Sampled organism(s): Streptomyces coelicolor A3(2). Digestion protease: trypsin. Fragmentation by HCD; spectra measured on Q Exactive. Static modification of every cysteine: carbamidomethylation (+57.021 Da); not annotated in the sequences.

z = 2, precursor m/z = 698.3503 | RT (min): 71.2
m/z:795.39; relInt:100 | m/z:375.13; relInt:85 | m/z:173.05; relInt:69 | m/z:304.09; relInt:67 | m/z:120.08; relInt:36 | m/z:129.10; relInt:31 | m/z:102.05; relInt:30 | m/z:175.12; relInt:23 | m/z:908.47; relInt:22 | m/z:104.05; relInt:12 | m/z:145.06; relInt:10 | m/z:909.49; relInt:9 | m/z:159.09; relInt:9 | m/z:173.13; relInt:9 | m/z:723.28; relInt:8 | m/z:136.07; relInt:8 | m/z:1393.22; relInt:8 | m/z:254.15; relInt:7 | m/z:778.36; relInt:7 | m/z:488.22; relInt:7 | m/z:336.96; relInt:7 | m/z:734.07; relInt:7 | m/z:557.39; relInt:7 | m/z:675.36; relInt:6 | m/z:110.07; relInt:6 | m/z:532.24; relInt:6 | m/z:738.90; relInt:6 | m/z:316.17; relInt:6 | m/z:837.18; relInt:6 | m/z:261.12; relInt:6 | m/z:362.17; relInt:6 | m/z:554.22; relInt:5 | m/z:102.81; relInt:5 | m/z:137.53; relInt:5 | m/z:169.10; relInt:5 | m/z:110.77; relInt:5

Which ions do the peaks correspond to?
{"y1+ +R": 175.12, "y7+": 795.39, "y8+ +L": 908.47, "b1+ +(carb)-E": 173.05, "b2+ +M": 304.09, "b3+ +A": 375.13, "b4+ +L": 488.22, "y7-NH3+": 778.36, "a1+": 145.06, "internal PY": 261.12, "internal MAL": 316.17, "internal PYT": 362.17, "Imm-E": 102.05, "Imm-M": 104.05, "Imm-Y": 136.07}

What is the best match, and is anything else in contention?
(carb)-EMALLPYTSTAR
Chance of being right: 90%
Next best: -

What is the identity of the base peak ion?
m/z 795.39: y7+, the last 7 residues (PYTSTAR), charge 1+.

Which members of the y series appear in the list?
y1, y7 and y8.

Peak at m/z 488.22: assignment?
The signal at m/z 488.22 is annotated b4+: the first 4 residues (EMAL), charge 1+.

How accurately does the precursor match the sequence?
The calculated m/z is 698.3505, so the error is -0.3 ppm.